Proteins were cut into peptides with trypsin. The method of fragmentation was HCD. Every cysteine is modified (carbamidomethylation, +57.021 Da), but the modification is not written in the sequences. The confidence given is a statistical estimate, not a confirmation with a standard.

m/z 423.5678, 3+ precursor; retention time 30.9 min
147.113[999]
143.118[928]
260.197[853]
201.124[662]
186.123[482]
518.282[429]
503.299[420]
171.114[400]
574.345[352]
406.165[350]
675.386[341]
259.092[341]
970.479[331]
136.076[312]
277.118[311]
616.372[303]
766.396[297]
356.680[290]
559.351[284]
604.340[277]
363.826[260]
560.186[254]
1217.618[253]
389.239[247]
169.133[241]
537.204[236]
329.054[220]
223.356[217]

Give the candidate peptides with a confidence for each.
LGKGFTFEELK
How sure: 0.99

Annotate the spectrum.
147.11 y1, 143.12 a2, 260.20 y2, 186.12 GK internal, 518.28 y4, 503.30 b5, 171.11 b2, 259.09 EE internal, 970.48 y8, 277.12 FE internal, 766.40 y6, 604.34 b6, 389.24 y3

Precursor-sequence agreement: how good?
Using the theoretical m/z of 423.5677, one obtains an error of +0.3 ppm.

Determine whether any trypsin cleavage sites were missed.
Missed cleavages: 1; C-terminal to K3.

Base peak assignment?
m/z 147.113 is assigned as y1, that is, the last residue (K), charge 1+.

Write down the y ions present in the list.
y1, y2, y3, y4, y6 and y8.